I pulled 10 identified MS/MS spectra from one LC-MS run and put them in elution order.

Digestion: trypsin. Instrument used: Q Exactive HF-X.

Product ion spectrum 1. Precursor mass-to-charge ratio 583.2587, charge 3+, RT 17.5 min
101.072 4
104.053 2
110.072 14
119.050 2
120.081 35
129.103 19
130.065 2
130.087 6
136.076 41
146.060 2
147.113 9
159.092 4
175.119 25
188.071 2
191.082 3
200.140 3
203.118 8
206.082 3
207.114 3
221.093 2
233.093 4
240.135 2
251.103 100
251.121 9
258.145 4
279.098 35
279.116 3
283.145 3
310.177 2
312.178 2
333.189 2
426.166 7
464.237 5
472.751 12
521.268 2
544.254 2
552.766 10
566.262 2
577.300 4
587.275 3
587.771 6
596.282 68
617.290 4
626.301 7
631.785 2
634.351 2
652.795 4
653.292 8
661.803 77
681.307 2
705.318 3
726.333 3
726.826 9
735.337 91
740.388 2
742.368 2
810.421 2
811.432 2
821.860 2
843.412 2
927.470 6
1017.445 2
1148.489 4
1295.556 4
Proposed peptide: DYFMSC[+57.0215]PNRGHAHR - high
Modified residues: carbamidomethylation on C6; Neutral mass: 1746.754 Da
What each peak is:
m/z 104.053: M immonium
m/z 110.072: H immonium
m/z 120.081: F immonium
m/z 136.076: Y immonium
m/z 175.119: y(1)
m/z 251.103: a(2)
m/z 251.121: int. FM-CO
m/z 279.098: b(2)
m/z 279.116: int. FM
m/z 312.178: y(2)
m/z 426.166: b(3)
m/z 464.237: y(8)-NH3++
m/z 472.751: y(8)++
m/z 544.254: y(9)-NH3++
m/z 552.766: y(9)++
m/z 577.300: y(5)
m/z 587.275: y(10)-H2O++
m/z 587.771: y(10)-NH3++
m/z 596.282: y(10)++
m/z 652.795: y(11)-H2O++
m/z 653.292: y(11)-NH3++
m/z 661.803: y(11)++
m/z 726.333: y(12)-H2O++
m/z 726.826: y(12)-NH3++
m/z 735.337: y(12)++
m/z 927.470: y(8)-NH3

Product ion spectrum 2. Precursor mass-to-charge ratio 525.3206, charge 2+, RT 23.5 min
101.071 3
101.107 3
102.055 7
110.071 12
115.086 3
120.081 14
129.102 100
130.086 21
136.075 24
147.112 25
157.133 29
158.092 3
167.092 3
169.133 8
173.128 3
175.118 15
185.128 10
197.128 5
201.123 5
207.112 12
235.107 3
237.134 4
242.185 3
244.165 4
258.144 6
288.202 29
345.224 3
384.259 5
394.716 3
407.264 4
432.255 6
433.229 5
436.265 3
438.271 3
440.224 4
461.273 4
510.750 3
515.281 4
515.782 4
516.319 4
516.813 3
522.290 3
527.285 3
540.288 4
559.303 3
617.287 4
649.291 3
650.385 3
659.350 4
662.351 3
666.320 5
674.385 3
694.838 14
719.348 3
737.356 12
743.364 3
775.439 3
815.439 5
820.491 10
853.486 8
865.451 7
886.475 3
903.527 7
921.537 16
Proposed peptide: KTGLKDFLK - high
Modified residues: none; Neutral mass: 1048.627 Da
What each peak is:
m/z 101.107: a(1)
m/z 120.081: F immonium
m/z 129.102: y(1)-H2O
m/z 130.086: y(1)-NH3
m/z 147.112: y(1)
m/z 242.185: y(2)-H2O
m/z 407.264: y(3)
m/z 461.273: y(8)++
m/z 516.319: precursor-H2O++
m/z 522.290: y(4)
m/z 650.385: y(5)
m/z 820.491: y(7)
m/z 903.527: b(8)
m/z 921.537: y(8)

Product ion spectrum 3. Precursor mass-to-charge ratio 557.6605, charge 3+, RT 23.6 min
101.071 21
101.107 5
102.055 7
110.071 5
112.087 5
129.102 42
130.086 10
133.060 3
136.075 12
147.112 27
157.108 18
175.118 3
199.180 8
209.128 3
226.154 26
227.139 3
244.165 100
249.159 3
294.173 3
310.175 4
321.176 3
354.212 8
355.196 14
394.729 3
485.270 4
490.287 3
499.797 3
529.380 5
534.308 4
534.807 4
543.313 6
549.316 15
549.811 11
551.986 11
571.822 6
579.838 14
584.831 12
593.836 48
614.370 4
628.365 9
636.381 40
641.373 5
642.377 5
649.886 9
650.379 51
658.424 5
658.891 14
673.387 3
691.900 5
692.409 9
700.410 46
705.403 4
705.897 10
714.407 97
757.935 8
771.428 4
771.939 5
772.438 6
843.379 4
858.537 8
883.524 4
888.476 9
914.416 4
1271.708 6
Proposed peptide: RPPRPPSPISTIQPK - high
Modified residues: none; Neutral mass: 1669.960 Da
What each peak is:
m/z 101.071: Q immonium
m/z 101.107: K immonium
m/z 112.087: R-NH3 immonium
m/z 129.102: y(1)-H2O
m/z 130.086: y(1)-NH3
m/z 147.112: y(1)
m/z 226.154: y(2)-H2O
m/z 227.139: y(2)-NH3
m/z 244.165: y(2)
m/z 294.173: b(5)-NH3++
m/z 354.212: y(3)-H2O
m/z 355.196: y(3)-NH3
m/z 394.729: b(7)++
m/z 490.287: b(4)-NH3
m/z 499.797: b(9)++
m/z 534.308: y(10)++
m/z 534.807: y(10)++ 13C
m/z 543.313: b(10)++
m/z 551.986: precursor-NH3+++
m/z 584.831: b(11)-H2O++
m/z 593.836: b(11)++
m/z 641.373: b(12)-H2O++
m/z 650.379: b(12)++
m/z 673.387: y(6)
m/z 700.410: y(13)-H2O++
m/z 705.403: b(13)-H2O++
m/z 705.897: b(13)-NH3++
m/z 714.407: b(13)++
m/z 757.935: y(14)++
m/z 771.428: b(7)-NH3
m/z 883.524: y(8)

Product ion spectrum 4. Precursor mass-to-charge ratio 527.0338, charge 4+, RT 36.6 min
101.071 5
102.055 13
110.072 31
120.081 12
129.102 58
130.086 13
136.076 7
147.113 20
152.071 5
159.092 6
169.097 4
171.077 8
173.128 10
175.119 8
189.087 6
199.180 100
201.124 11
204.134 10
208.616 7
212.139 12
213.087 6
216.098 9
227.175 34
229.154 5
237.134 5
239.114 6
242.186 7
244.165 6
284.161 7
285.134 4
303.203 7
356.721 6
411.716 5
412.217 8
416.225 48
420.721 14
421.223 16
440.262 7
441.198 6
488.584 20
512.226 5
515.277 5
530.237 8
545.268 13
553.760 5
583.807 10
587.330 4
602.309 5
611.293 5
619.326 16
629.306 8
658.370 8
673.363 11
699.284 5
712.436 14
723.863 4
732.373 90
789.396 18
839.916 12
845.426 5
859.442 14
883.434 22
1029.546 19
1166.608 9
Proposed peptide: LILSTNPEAHGLWKEPGSR - high
Modified residues: none; Neutral mass: 2104.106 Da
What each peak is:
m/z 102.055: E immonium
m/z 110.072: H immonium
m/z 159.092: W immonium
m/z 171.077: int. ST-H2O
m/z 173.128: int. LS-CO
m/z 175.119: y(1)
m/z 189.087: int. ST
m/z 199.180: a(2)
m/z 201.124: int. LS
m/z 208.616: y(4)++
m/z 216.098: int. TN
m/z 227.175: b(2)
m/z 412.217: int. KEPG
m/z 416.225: y(4)
m/z 421.223: y(7)-H2O++
m/z 488.584: y(13)+++
m/z 515.277: y(9)++
m/z 545.268: y(5)
m/z 583.807: y(10)++
m/z 619.326: y(11)++
m/z 673.363: y(6)
m/z 723.863: y(13)-NH3++
m/z 732.373: y(13)++
m/z 789.396: y(14)++
m/z 839.916: y(15)++
m/z 859.442: y(7)
m/z 883.434: y(16)++
m/z 1029.546: y(9)
m/z 1166.608: y(10)

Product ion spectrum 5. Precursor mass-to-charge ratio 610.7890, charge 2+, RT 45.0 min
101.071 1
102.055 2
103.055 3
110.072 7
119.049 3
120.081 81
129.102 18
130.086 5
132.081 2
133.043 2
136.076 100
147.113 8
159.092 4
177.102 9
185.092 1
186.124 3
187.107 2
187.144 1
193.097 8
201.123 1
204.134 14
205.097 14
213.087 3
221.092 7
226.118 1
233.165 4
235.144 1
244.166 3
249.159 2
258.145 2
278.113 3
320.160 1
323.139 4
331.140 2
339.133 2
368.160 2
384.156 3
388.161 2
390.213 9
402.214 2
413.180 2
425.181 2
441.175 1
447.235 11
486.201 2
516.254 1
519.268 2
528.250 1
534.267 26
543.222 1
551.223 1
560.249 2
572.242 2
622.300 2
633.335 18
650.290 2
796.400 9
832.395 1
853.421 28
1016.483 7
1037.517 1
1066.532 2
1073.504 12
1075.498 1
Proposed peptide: FGYGYVSGWGK - high
Modified residues: none; Neutral mass: 1219.563 Da
What each peak is:
m/z 120.081: F immonium
m/z 129.102: y(1)-H2O
m/z 130.086: y(1)-NH3
m/z 136.076: Y immonium
m/z 147.113: y(1)
m/z 159.092: W immonium
m/z 177.102: a(2)
m/z 186.124: y(2)-H2O
m/z 187.107: y(2)-NH3
m/z 193.097: int. GY-CO
m/z 204.134: y(2)
m/z 205.097: b(2)
m/z 221.092: int. GY
m/z 278.113: int. GYG
m/z 320.160: int. GYV
m/z 331.140: int. SGW
m/z 368.160: b(3)
m/z 384.156: int. YGY
m/z 388.161: int. SGWG
m/z 390.213: y(3)
m/z 425.181: b(4)
m/z 441.175: int. GYGY
m/z 447.235: y(4)
m/z 516.254: y(5)-H2O
m/z 528.250: y(10)-H2O++
m/z 534.267: y(5)
m/z 633.335: y(6)
m/z 796.400: y(7)
m/z 853.421: y(8)
m/z 1016.483: y(9)
m/z 1073.504: y(10)

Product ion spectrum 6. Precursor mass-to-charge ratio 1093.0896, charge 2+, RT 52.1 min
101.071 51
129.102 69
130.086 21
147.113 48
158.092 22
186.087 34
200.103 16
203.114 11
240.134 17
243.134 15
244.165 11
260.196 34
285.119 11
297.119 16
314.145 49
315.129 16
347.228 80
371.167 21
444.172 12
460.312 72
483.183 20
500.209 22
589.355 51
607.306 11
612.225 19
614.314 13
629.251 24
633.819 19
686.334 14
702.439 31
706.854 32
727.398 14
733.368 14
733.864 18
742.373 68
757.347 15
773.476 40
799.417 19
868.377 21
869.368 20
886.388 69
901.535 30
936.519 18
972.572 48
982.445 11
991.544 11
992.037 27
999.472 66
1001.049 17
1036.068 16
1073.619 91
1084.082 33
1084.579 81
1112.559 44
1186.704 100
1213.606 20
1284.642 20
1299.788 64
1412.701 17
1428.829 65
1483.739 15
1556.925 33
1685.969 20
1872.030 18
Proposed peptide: NAQGEEKEILTAQALELSLK - high
Modified residues: none; Neutral mass: 2184.165 Da
What each peak is:
m/z 101.071: Q immonium
m/z 129.102: y(1)-H2O
m/z 130.086: y(1)-NH3
m/z 147.113: y(1)
m/z 158.092: a(2)
m/z 186.087: b(2)
m/z 200.103: int. AQ
m/z 243.134: int. EI
m/z 260.196: y(2)
m/z 297.119: b(3)-NH3
m/z 314.145: b(3)
m/z 315.129: int. QGE
m/z 347.228: y(3)
m/z 371.167: b(4)
m/z 444.172: int. QGEE
m/z 460.312: y(4)
m/z 483.183: b(5)-NH3
m/z 500.209: b(5)
m/z 589.355: y(5)
m/z 607.306: b(11)++
m/z 612.225: b(6)-NH3
m/z 629.251: b(6)
m/z 633.819: b(12)-H2O++
m/z 702.439: y(6)
m/z 706.854: b(13)++
m/z 733.368: b(14)-H2O++
m/z 733.864: b(14)-NH3++
m/z 742.373: b(14)++
m/z 757.347: b(7)
m/z 773.476: y(7)
m/z 868.377: b(8)-H2O
m/z 869.368: b(8)-NH3
m/z 886.388: b(8)
m/z 901.535: y(8)
m/z 936.519: y(17)++
m/z 972.572: y(9)
m/z 982.445: b(9)-NH3
m/z 991.544: y(18)-H2O++
m/z 992.037: y(18)-NH3++
m/z 999.472: b(9)
m/z 1036.068: y(19)++
m/z 1073.619: y(10)
m/z 1084.082: precursor-H2O++
m/z 1084.579: precursor-NH3++
m/z 1112.559: b(10)
m/z 1186.704: y(11)
m/z 1213.606: b(11)
m/z 1284.642: b(12)
m/z 1299.788: y(12)
m/z 1412.701: b(13)
m/z 1428.829: y(13)
m/z 1483.739: b(14)
m/z 1556.925: y(14)
m/z 1685.969: y(15)
m/z 1872.030: y(17)

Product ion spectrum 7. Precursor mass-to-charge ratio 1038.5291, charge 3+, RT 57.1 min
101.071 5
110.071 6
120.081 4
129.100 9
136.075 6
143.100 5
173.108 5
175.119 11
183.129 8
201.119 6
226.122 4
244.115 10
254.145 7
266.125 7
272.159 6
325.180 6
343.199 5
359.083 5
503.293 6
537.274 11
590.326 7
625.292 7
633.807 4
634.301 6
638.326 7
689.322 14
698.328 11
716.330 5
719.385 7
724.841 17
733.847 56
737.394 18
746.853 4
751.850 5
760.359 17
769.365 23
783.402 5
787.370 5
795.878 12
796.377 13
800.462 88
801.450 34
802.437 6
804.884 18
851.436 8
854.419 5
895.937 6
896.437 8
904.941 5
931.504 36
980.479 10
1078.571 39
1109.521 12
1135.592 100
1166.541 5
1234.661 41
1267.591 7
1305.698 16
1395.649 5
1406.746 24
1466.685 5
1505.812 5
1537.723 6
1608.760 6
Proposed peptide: HQGTITVNEEGTQAAAVTAVGFMPLSTQVR - high
Modified residues: none; Neutral mass: 3112.565 Da
What each peak is:
m/z 101.071: Q immonium
m/z 110.071: H immonium
m/z 120.081: F immonium
m/z 175.119: y(1)
m/z 266.125: b(2)
m/z 272.159: int. GTI
m/z 343.199: int. AAVT
m/z 503.293: y(4)
m/z 537.274: b(5)
m/z 590.326: y(5)
m/z 625.292: b(12)-H2O++
m/z 634.301: b(12)++
m/z 638.326: b(6)
m/z 689.322: b(13)-H2O++
m/z 698.328: b(13)++
m/z 719.385: b(7)-H2O
m/z 724.841: b(14)-H2O++
m/z 733.847: b(14)++
m/z 737.394: b(7)
m/z 760.359: b(15)-H2O++
m/z 769.365: b(15)++
m/z 795.878: b(16)-H2O++
m/z 796.377: b(16)-NH3++
m/z 800.462: y(7)
m/z 804.884: b(16)++
m/z 851.436: b(8)
m/z 854.419: b(17)++
m/z 895.937: b(18)-H2O++
m/z 896.437: b(18)-NH3++
m/z 904.941: b(18)++
m/z 931.504: y(8)
m/z 980.479: b(9)
m/z 1078.571: y(9)
m/z 1109.521: b(10)
m/z 1135.592: y(10)
m/z 1166.541: b(11)
m/z 1234.661: y(11)
m/z 1267.591: b(12)
m/z 1305.698: y(12)
m/z 1395.649: b(13)
m/z 1406.746: y(13)
m/z 1466.685: b(14)
m/z 1505.812: y(14)
m/z 1537.723: b(15)
m/z 1608.760: b(16)

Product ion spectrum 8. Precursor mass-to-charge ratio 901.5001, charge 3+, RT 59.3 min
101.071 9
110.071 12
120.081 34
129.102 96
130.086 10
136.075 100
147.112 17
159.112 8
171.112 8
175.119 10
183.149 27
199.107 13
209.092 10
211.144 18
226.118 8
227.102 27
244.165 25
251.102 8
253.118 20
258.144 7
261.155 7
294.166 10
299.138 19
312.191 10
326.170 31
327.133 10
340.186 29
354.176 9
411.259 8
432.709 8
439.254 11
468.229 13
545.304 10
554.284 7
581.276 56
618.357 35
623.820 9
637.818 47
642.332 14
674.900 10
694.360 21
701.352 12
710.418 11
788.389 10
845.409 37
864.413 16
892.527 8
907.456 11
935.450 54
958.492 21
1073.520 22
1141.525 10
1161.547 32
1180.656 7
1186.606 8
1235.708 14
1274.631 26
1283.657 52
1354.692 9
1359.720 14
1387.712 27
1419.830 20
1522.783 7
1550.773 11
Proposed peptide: TNKPSRLPILDIAPLDIGGADQEIR - fairly high
Modified residues: none; Neutral mass: 2701.478 Da
What each peak is:
m/z 101.071: Q immonium
m/z 175.119: y(1)
m/z 326.170: int. PLD
m/z 439.254: int. PILD
m/z 545.304: y(4)
m/z 618.357: b(11)++
m/z 642.332: y(12)++
m/z 674.900: b(12)++
m/z 710.418: b(13)++
m/z 788.389: y(7)
m/z 845.409: y(8)
m/z 958.492: y(9)
m/z 1073.520: y(10)
m/z 1186.606: y(11)
m/z 1235.708: b(11)
m/z 1283.657: y(12)
m/z 1354.692: y(13)
m/z 1419.830: b(13)

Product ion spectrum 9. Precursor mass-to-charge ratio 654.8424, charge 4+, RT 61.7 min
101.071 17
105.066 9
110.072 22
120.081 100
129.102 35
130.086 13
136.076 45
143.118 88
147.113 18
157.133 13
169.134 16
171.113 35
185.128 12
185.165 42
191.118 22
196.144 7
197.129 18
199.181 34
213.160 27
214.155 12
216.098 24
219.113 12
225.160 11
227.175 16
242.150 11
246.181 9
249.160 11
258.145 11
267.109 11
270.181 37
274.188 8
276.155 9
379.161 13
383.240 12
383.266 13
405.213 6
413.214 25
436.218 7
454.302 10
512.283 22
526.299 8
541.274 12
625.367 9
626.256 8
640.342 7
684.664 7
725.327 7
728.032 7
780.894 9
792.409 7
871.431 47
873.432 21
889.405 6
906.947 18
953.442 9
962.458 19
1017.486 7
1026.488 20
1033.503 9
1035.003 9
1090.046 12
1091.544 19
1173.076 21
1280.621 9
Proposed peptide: QLPVLDDFKTQVREYYFAEVR - fairly high
Modified residues: none; Neutral mass: 2615.340 Da
What each peak is:
m/z 101.071: a(1)
m/z 120.081: F immonium
m/z 136.076: Y immonium
m/z 214.155: a(2)
m/z 242.150: b(2)
m/z 274.188: y(2)
m/z 780.894: y(12)++
m/z 792.409: y(19)+++
m/z 1033.503: y(16)++
m/z 1090.046: y(17)++

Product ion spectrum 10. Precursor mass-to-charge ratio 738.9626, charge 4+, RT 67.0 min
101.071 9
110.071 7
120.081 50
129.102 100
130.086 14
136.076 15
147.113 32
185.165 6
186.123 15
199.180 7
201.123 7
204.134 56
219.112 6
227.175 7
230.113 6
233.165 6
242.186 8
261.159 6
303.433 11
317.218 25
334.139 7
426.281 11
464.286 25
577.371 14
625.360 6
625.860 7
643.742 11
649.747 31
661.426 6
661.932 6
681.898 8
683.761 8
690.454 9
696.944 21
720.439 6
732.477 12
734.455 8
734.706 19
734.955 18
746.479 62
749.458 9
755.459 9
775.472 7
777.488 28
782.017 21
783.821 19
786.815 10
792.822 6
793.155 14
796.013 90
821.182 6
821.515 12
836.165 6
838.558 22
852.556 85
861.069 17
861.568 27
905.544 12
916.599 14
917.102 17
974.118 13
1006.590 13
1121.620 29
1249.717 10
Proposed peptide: IIVRVNRPFLIAVVLKDTQSIIFLGK - high
Modified residues: none; Neutral mass: 2951.821 Da
What each peak is:
m/z 101.071: Q immonium
m/z 120.081: F immonium
m/z 129.102: y(1)-H2O
m/z 130.086: y(1)-NH3
m/z 147.113: y(1)
m/z 186.123: y(2)-H2O
m/z 199.180: a(2)
m/z 201.123: int. SI
m/z 204.134: y(2)
m/z 227.175: b(2)
m/z 230.113: int. TQ
m/z 233.165: b(4)-NH3++
m/z 242.186: int. LK
m/z 261.159: int. FL
m/z 317.218: y(3)
m/z 426.281: b(7)++
m/z 464.286: y(4)
m/z 577.371: y(5)
m/z 625.360: y(11)++
m/z 625.860: y(11)++ 13C
m/z 649.747: b(17)+++
m/z 661.426: b(11)++
m/z 661.932: b(11)++ 13C
m/z 681.898: y(12)++
m/z 690.454: y(6)
m/z 696.944: b(12)++
m/z 734.455: precursor-H2O++++
m/z 734.706: precursor-NH3++++
m/z 734.955: precursor-NH3++++ 13C
m/z 746.479: b(13)++
m/z 777.488: y(7)
m/z 792.822: b(21)+++
m/z 793.155: b(21)+++ 13C
m/z 796.013: b(14)++
m/z 852.556: b(15)++
m/z 905.544: y(8)
m/z 916.599: b(16)++
m/z 917.102: b(16)++ 13C
m/z 974.118: b(17)++
m/z 1006.590: y(9)
m/z 1121.620: y(10)
m/z 1249.717: y(11)